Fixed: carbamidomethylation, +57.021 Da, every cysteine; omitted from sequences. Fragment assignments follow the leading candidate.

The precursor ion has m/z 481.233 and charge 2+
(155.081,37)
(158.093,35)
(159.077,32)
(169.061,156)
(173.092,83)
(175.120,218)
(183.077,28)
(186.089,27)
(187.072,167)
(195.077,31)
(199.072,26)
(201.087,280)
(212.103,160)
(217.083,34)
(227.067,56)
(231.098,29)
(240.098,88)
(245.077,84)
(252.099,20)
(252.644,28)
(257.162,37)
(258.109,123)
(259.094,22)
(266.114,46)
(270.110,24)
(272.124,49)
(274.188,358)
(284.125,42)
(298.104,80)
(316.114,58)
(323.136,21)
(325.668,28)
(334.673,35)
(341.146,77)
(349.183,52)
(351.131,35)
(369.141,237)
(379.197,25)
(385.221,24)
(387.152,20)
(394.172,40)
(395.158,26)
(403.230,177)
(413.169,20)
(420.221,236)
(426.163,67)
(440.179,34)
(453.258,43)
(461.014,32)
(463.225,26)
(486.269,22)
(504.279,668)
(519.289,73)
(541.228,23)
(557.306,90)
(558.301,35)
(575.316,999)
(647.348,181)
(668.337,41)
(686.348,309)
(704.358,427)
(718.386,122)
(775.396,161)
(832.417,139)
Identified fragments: 155.081 = internal AT-H2O, 158.093 = y1-NH3+, 159.077 = a2+, 169.061 = b2-H2O+, 173.092 = internal AT, 175.120 = y1+, 183.077 = internal AE-H2O, 187.072 = b2+, 201.087 = internal AE, 231.098 = internal TE, 240.098 = b3-H2O+, 252.644 = y4++, 257.162 = y2-NH3+, 258.109 = b3+, 272.124 = internal AEA, 274.188 = y2+, 369.141 = b4-H2O+, 379.197 = y7-H2O++, 385.221 = y3-H2O+, 387.152 = b4+, 403.230 = y3+, 440.179 = b5-H2O+, 486.269 = y4-H2O+, 504.279 = y4+, 541.228 = b6-H2O+, 557.306 = y5-H2O+, 575.316 = y5+, 686.348 = y6-H2O+, 704.358 = y6+, 775.396 = y7+, 832.417 = y8+
Proposed peptide: EGAEATEVR
Confidence: very strong
Modifications: none
Elemental formula: C38H64N12O17
Calculated mass: 960.4512 Da
Intensity explained: 73%
Bonds covered: 8 of 8
Protein match: NADH:ubiquinone reductase (non-electrogenic) (CHLRE_05g232200v5, A0A2K3DS00)

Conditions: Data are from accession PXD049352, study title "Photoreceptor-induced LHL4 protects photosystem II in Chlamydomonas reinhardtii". Sample source (organism): Chlamydomonas reinhardtii. Proteins were proteolysed with trypsin. The mass spectrometer used for acquisition was Orbitrap Exploris 480.